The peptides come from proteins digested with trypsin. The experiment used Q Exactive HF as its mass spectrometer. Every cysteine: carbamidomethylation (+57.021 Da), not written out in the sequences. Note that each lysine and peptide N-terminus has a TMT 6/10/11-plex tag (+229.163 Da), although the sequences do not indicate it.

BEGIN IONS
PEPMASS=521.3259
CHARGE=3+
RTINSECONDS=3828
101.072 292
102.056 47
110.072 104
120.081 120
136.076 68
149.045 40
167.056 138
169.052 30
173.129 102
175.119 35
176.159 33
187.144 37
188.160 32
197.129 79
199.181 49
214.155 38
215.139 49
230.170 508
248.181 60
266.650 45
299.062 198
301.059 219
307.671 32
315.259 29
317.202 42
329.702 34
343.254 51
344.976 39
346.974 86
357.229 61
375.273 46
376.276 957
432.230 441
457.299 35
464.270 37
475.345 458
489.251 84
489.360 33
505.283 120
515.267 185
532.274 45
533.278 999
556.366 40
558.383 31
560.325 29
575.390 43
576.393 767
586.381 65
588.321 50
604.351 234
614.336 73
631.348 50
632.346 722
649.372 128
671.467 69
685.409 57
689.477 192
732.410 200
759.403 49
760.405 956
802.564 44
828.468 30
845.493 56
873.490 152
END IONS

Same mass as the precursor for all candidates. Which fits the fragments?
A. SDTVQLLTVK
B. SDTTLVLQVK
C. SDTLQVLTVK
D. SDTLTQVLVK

Option: A; peptide: SDTVQLLTVK.

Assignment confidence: 99%
What each peak is: y1 376.276, y2 475.345, y3 576.393, y4 689.477, y5 802.564, b1 317.202, b2 432.230, b3 533.278, b4 632.346, b5 760.405, b6 873.490, y3-18 558.383, y4-18 671.467, y6-17^2 457.299, b3-18 515.267, b4-18 614.336, a3 505.283, a4 604.351, a5 732.410, a6 845.493, internal-LT-28 187.144, internal-LT-18 197.129, internal-LT 215.139, immonium Q 101.072, tag ion 230.170